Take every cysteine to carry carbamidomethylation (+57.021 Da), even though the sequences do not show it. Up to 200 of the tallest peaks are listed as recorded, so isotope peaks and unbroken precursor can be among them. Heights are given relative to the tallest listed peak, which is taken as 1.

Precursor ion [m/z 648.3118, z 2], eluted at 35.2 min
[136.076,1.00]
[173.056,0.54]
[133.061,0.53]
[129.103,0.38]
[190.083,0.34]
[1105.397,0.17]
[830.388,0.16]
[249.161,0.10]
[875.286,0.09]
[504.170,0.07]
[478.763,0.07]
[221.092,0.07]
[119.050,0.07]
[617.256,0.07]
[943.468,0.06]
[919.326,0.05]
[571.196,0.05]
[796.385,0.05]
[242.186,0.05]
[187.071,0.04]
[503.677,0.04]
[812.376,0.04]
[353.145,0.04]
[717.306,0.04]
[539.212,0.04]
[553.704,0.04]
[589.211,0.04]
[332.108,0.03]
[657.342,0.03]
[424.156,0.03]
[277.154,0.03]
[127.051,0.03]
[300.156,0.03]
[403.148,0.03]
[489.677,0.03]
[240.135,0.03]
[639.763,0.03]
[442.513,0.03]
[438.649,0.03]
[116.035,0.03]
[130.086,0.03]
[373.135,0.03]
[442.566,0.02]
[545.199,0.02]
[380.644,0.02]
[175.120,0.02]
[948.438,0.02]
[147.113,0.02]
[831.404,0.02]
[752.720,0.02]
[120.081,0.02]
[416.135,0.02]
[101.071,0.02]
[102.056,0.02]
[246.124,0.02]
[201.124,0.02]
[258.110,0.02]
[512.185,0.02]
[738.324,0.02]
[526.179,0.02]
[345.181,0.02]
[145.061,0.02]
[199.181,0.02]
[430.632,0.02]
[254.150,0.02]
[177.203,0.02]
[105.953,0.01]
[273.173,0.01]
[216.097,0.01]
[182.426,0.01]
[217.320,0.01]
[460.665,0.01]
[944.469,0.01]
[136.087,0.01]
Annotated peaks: 133.061 [y1], 190.083 [y2], 353.145 [y3], 242.186 [b2], 830.388 [b8], 943.468 [b9], 116.035 [y1-NH3], 173.056 [y2-NH3], 812.376 [b8-H2O], 187.071 [DA internal], 221.092 [YG internal], 249.161 [LY-CO internal], 258.110 [AGE internal], 277.154 [LY internal], 300.156 [GEL internal], 332.108 [TDD internal], 373.135 [DAGE internal], 403.148 [TDDA internal], 102.056 [Imm-E], 136.076 [Imm-Y], 944.469 [b9 isotope]
Likeliest peptide: IKTDDAGELYGN
Reliability: fairly confident, 90%
PTMs: none | Chemical formula: C55H86N14O22 | Monoisotopic mass: 1294.6041 Da | Precursor error: +3.8 ppm | Backbone bonds with an ion: 5 of 11 | Precursor neutral mass: 1294.609 Da | Order not fixed by the main ion series: I1-K2, T3-E8

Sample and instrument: Sample conditions: material: cell pellet. Protease for the digest: trypsin. Recorded on Q Exactive.